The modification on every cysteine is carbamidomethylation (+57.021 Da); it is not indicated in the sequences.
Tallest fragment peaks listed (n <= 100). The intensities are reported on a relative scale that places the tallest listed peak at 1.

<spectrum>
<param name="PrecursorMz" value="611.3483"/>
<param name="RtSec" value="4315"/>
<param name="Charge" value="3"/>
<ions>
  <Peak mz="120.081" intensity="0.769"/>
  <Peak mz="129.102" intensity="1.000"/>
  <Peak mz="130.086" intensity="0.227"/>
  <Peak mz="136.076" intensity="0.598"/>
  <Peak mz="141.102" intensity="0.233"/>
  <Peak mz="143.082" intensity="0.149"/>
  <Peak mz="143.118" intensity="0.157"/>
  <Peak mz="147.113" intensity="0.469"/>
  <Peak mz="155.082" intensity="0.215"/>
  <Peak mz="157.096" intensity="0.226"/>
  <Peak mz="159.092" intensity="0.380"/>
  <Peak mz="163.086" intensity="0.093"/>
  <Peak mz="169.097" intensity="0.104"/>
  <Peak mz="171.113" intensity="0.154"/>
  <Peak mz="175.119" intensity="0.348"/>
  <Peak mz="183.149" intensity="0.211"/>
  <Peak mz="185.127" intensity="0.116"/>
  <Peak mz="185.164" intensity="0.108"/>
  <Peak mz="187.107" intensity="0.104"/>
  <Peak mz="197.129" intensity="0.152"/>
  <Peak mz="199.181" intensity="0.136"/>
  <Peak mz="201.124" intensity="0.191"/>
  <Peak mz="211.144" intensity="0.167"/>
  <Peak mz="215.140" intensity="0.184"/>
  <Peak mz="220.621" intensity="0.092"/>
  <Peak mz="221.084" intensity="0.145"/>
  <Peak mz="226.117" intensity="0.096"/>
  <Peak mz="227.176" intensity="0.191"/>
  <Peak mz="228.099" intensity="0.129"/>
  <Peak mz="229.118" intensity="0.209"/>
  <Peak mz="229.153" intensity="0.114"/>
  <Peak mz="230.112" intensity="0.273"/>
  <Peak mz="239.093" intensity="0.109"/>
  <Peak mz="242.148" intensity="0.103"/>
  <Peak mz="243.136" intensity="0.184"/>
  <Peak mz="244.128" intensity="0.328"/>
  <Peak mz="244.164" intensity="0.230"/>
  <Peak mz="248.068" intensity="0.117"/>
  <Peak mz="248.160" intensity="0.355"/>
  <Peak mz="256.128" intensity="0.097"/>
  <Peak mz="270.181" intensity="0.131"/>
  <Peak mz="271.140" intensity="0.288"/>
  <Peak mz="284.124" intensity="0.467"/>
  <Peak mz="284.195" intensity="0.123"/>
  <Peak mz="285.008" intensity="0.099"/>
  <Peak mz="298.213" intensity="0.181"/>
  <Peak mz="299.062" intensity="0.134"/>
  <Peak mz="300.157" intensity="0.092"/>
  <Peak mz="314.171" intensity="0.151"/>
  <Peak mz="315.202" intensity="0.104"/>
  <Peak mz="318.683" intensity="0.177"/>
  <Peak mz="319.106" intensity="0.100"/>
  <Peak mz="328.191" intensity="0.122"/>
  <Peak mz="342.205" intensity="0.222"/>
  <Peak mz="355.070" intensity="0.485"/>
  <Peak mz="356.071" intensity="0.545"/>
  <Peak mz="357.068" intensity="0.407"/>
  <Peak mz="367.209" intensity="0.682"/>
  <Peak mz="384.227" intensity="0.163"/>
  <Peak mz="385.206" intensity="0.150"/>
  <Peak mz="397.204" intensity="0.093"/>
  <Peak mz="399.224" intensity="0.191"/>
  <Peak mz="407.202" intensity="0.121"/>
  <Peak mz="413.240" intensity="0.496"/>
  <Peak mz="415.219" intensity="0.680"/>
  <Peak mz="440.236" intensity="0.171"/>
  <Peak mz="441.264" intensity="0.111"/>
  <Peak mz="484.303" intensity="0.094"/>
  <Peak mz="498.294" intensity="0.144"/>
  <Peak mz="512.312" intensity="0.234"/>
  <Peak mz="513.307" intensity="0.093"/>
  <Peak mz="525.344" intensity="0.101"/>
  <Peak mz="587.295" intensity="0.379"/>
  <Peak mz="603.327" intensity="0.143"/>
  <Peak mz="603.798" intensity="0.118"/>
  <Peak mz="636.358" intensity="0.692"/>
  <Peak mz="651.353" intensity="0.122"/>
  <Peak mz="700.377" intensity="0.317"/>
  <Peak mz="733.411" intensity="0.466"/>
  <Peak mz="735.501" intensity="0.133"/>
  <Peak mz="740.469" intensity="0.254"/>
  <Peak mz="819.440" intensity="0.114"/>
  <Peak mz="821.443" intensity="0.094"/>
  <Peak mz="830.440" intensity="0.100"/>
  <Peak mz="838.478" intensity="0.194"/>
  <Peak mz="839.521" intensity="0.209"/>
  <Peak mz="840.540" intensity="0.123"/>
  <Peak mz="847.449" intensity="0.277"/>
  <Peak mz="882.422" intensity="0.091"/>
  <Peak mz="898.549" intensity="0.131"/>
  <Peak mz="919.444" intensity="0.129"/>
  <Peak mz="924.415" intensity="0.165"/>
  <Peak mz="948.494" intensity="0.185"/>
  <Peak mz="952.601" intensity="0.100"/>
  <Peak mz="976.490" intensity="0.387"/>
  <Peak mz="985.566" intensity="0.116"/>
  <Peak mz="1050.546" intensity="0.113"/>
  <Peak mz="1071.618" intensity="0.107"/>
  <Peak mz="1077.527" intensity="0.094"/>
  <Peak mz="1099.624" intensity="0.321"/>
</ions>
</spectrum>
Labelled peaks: 175.119 (y(1)), 440.236 (y(4)), 220.621 (y(4)++), 636.358 (y(6)), 318.683 (y(6)++), 733.411 (y(7)), 367.209 (y(7)++), 847.449 (y(8)), 838.478 (y(15)++), 157.096 (b(1)), 270.181 (b(2)), 525.344 (b(4)), 898.549 (b(7)), 985.566 (b(8)), 1099.624 (b(9)), 441.264 (b(7)-NH3++), 129.102 (a(1)), 136.076 (Y immonium)
Hits: {"[Carbamyl]-ILVRPLYSNPPVHGAR": "80%", "none of these": "20%"}

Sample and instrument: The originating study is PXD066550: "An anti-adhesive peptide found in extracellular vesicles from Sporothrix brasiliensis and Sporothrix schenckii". Organism(s): Sporothrix sp. enzyme=trypsin. The instrument was Orbitrap Exploris 480, and the fragmentation method was HCD.